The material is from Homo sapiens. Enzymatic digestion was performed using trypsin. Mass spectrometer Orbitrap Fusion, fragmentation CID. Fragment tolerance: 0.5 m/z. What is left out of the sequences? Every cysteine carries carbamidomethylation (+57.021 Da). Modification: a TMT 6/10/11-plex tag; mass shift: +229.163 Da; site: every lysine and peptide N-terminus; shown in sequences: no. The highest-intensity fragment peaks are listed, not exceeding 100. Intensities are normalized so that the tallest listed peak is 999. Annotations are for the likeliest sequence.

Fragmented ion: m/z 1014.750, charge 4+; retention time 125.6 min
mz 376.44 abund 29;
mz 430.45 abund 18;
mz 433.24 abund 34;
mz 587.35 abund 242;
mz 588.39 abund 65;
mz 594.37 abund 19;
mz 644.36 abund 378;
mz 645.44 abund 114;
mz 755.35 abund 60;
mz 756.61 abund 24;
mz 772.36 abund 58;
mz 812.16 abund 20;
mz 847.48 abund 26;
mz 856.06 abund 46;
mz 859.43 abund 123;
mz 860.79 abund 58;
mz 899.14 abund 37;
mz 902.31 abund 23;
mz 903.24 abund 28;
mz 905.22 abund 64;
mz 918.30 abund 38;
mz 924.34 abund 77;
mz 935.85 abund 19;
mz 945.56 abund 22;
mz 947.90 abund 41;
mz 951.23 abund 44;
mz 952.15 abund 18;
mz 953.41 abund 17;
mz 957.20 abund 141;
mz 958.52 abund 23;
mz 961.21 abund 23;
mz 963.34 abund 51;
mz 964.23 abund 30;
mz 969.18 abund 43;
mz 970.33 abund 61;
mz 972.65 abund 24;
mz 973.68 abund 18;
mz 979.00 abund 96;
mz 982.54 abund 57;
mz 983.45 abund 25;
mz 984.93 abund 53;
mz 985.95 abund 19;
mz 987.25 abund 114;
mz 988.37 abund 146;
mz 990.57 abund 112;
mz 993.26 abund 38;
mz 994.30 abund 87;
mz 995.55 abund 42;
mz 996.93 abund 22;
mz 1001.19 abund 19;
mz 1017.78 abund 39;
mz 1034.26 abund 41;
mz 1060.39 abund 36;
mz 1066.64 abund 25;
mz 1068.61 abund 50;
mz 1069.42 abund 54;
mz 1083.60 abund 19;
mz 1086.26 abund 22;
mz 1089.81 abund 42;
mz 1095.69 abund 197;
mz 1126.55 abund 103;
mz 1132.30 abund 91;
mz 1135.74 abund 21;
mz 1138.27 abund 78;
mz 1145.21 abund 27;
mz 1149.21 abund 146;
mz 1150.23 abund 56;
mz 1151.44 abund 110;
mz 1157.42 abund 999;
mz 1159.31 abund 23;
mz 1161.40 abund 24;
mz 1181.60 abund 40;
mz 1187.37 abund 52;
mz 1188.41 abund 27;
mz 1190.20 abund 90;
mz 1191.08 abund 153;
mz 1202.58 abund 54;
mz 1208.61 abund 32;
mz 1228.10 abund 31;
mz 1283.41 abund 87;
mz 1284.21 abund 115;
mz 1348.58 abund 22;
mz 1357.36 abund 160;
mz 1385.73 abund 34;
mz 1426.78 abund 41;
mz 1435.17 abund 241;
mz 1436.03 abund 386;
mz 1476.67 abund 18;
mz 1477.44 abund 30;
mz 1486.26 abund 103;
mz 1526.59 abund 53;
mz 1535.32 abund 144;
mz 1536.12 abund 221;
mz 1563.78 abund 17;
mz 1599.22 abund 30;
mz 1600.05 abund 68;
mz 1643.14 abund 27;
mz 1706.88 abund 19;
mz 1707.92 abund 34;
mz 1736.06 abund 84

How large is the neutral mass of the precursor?
The neutral mass is 4054.971 Da, from (m/z − 1.00728) × 4.

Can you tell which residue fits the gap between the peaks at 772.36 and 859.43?
Difference 87.07, in line with serine (S) (residue mass 87.03).

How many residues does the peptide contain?
A total of 31 residues.

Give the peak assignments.
433.24 (y2) | 587.35 (y4) | 644.36 (y5) | 772.36 (y6) | 859.43 (y7) | 963.34 (b6) | 1126.55 (b16++) | 1283.41 (b18++) | 1357.36 (b19++) | 1385.73 (b20++) | 1435.17 (b21++) | 1535.32 (b23++) | 1599.22 (b24++) | 755.35 (y6-NH3) | 1068.61 (y9-H2O) | 588.39 (y4 isotope) | 645.44 (y5 isotope) | 964.23 (b6 isotope)

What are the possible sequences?
IEFDNDADPTSESKEDQWM[+15.9949]GVTVQSQGPGGK, confident, 99%

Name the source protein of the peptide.
Integrin alpha-6 (ITGA6, P23229), residues 97 to 127.